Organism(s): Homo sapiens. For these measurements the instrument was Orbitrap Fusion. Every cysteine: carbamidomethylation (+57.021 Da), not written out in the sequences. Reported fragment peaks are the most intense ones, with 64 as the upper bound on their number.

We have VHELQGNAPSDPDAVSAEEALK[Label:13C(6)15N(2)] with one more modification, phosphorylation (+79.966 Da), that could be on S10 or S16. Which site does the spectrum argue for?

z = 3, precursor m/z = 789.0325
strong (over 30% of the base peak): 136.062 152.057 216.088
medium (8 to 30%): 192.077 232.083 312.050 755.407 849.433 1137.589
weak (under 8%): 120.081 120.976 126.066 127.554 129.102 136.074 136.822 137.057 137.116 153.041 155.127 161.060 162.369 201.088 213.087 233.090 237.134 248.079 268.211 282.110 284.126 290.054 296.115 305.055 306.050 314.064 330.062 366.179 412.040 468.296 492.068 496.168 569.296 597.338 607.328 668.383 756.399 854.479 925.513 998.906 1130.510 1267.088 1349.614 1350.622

It sits on S10: VHELQGNAPS[Phospho]DPDAVSAEEALK[Label:13C(6)15N(2)]. ion(s): y7 at 755.407, y8 at 854.479 and y11 at 1137.589 | fits: S10 | does not fit: S16.

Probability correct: 99%
Marked peaks: y1 at 155.13, y2 at 268.21, y4 at 468.30, y5 at 597.34, y6 at 668.38, y7 at 755.41, y8 at 854.48, y9 at 925.51, y11 at 1137.59, y11^2 at 569.30, b2 at 237.13, b3 at 366.18, b5 at 607.33, b8 at 849.43, y1-H2O at 137.12, b11-H3PO4 at 1130.51, precursor-H3PO4^3 at 756.40, internal PDA at 284.13